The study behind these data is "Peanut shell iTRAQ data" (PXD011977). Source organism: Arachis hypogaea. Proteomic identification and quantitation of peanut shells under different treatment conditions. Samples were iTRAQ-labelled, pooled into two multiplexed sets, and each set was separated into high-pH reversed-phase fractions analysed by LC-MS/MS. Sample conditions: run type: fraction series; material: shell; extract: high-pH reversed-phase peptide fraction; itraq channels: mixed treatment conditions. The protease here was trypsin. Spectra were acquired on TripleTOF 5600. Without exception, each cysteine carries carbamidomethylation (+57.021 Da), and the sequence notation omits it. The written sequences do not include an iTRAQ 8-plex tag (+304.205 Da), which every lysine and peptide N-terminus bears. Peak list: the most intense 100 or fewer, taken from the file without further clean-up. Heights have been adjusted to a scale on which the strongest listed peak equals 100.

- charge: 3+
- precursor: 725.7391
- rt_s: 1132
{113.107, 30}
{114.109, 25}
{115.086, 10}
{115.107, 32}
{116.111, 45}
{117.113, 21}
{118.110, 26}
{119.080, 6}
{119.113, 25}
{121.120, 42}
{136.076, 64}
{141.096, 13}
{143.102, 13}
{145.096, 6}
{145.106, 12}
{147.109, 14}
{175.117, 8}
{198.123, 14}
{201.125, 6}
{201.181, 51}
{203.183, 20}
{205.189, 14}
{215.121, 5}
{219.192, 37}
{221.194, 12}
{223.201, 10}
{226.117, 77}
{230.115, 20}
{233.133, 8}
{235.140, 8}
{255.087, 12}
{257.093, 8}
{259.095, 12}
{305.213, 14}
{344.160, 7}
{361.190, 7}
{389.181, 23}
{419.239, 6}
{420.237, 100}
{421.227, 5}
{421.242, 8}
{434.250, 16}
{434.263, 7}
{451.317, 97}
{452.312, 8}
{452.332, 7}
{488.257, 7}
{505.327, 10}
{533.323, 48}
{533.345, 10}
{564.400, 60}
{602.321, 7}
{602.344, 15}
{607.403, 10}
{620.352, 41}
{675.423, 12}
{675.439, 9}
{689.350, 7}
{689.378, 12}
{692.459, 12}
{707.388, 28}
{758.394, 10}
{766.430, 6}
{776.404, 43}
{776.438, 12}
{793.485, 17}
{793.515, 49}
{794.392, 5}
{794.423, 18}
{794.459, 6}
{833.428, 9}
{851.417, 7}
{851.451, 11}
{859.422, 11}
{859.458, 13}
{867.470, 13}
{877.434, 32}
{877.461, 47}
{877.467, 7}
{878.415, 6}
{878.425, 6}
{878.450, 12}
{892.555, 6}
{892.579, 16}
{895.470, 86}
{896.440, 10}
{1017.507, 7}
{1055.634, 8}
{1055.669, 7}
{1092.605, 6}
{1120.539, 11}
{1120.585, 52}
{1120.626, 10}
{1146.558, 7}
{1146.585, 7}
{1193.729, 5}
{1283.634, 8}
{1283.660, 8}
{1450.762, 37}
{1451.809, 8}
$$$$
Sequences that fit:
  DISSSTPQYVTQIK, probability 0.99
PTMs: only the fixed ones; Monoisotopic mass: 2174.2044 Da; Precursor error: -4.1 ppm; Matched intensity: 64%; Bonds covered: 12 of 13; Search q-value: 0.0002; Measured neutral mass: 2174.195 Da; Residues the ladder does not order: P7-Q8
Annotation: 113.11 reporter, 114.11 reporter, 115.11 reporter, 116.11 reporter, 117.11 reporter, 118.11 reporter, 119.11 reporter, 121.12 reporter, 136.08 Y immonium, 198.12 internal PQ-CO, 201.13 internal IS, 226.12 internal PQ, 230.12 internal TQ, 305.21 intact tag, 389.18 internal PQY, 420.24 b1, 421.24 b1 isotope, 451.32 y1, 505.33 a2, 533.32 b2, 564.40 y2, 602.34 b3-H2O, 620.35 b3, 675.44 y3-NH3, 689.38 b4-H2O, 692.46 y3, 707.39 b4, 776.40 b5-H2O, 793.52 y4, 794.42 b5, 867.47 a6, 877.46 b6-H2O, 892.58 y5, 895.47 b6, 1055.63 y6, 1120.59 b8, 1283.63 b9, 1451.81 y10-NH3